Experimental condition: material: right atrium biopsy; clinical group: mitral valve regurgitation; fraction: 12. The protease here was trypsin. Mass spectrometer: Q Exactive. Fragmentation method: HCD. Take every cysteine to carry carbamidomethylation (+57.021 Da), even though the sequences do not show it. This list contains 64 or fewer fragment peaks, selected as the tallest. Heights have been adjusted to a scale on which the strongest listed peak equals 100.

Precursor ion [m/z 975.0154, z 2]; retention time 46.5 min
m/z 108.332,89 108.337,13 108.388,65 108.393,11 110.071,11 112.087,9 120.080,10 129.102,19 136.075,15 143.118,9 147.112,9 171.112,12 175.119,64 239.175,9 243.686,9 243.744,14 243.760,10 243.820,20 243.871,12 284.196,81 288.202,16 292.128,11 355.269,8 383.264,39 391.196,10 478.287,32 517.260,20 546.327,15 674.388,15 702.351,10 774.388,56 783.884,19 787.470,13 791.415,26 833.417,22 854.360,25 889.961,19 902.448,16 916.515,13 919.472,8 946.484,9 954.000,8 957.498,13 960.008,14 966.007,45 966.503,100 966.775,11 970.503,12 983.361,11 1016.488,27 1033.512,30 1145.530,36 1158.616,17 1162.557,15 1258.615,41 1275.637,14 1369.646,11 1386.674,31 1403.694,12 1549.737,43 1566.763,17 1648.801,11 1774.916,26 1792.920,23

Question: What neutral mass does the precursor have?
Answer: 1948.016 Da. Working: subtract the proton mass 1.00728 from the m/z, then multiply by 2.

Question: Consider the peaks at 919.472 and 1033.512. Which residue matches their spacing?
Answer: Here the gap is 114.040, a match for asparagine (N) with its residue mass of 114.043.

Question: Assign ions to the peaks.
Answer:
112.09 immonium R-NH3
120.08 immonium F
136.08 immonium Y
143.12 a2
171.11 b2
175.12 y1
284.20 b3
292.13 int. YQ
355.27 a4
383.26 b4
391.20 int. VYQ
478.29 y3
517.26 y8++
546.33 b5
674.39 b6
702.35 y11++
774.39 y6-NH3
783.88 y12++
787.47 b7
791.42 y6
833.42 y13++
889.96 y14++
902.45 y7-NH3
916.52 b8
919.47 y7
966.01 precursor-H2O++
966.50 precursor-NH3++
1016.49 y8-NH3
1033.51 y8
1145.53 y9-NH3
1158.62 b10
1162.56 y9
1258.62 y10-NH3
1275.64 y10
1386.67 y11-NH3
1403.69 y11
1549.74 y12-NH3
1566.76 y12
1648.80 y13-NH3
1774.92 b15

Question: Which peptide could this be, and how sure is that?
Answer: GLIVYQLENQPSEFRR 0.99

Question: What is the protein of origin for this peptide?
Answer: mRNA export factor RAE1 (RAE1, P78406), residues 191 to 206.